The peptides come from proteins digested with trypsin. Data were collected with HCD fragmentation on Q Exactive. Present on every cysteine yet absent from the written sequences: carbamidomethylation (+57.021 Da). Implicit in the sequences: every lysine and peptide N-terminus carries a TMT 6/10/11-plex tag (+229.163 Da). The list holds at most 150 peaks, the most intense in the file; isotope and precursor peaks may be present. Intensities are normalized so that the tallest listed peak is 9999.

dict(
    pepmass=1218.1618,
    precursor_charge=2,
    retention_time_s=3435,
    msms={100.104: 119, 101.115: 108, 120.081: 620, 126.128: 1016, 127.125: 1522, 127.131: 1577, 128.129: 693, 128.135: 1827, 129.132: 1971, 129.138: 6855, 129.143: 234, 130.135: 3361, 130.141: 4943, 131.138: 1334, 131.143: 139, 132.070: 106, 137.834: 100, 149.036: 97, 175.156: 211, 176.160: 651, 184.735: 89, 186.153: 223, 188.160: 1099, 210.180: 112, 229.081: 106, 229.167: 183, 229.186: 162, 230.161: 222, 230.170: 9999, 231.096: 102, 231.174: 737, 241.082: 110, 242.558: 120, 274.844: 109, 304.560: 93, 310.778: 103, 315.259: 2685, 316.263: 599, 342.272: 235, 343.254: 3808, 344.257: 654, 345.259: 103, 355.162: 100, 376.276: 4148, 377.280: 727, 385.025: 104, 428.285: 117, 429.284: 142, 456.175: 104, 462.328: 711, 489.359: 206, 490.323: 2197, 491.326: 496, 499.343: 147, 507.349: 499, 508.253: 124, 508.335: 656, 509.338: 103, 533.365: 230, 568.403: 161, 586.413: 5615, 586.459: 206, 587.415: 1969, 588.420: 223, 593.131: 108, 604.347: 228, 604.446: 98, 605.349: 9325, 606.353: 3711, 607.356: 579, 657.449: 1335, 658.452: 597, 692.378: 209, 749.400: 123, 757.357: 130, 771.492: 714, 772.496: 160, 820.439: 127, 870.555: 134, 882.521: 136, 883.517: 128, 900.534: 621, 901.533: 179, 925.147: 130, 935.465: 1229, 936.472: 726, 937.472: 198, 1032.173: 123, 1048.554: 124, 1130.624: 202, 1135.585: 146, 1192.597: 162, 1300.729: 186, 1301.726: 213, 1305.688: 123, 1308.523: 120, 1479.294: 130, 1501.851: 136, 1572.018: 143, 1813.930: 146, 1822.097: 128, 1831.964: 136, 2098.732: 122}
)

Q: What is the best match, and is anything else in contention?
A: IFN[Deamidated]SGADLSGITEENAPLK, 0.99

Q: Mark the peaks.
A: 230.170 tag ion | 605.349 b3 | 129.138 tag reporter | 586.413 y3 | 130.141 tag reporter | 376.276 y1 | 343.254 b1 | 606.353 b3 M+1 | 130.135 tag reporter | 315.259 a1 | 490.323 b2 | 129.132 tag reporter | 587.415 y3 M+1 | 128.135 tag reporter | 127.131 tag reporter | 127.125 tag reporter | 657.449 y4 | 131.138 tag reporter | 935.465 b7 | 126.128 tag reporter | 231.174 tag ion M+1 | 377.280 y1 M+1 | 936.472 b7 M+1 | 771.492 y5 | 462.328 a2 | 128.129 tag reporter | 344.257 b1 M+1 | 900.534 y6 | 120.081 imm(F) | 316.263 a1 M+1 | 658.452 y4 M+1 | 607.356 b3 M+2 | 491.326 b2 M+1 | 129.143 tag reporter | 588.420 y3 M+2 | 1301.726 y10 M+1 | 692.378 b4 | 489.359 y2 | 1130.624 y8 | 937.472 b7 M+2 | 1300.729 y10 | 901.533 y6 M+1 | 1192.597 b10 | 568.403 y3-H2O | 772.496 y5 M+1 | 1135.585 b9 | 1813.930 y16-NH3 | 131.143 tag reporter | 882.521 y6-H2O | 883.517 y6-H2O M+1 | 820.439 b6 | 1048.554 b8 | 1305.688 b11 | 749.400 b5 | 345.259 b1 M+2 | 231.096 internal-TE

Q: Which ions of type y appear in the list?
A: y1, y2, y3, y4, y5, y6, y8 and y10.

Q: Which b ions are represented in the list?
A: b1, b2, b3, b4, b5, b6, b7, b8, b9, b10 and b11.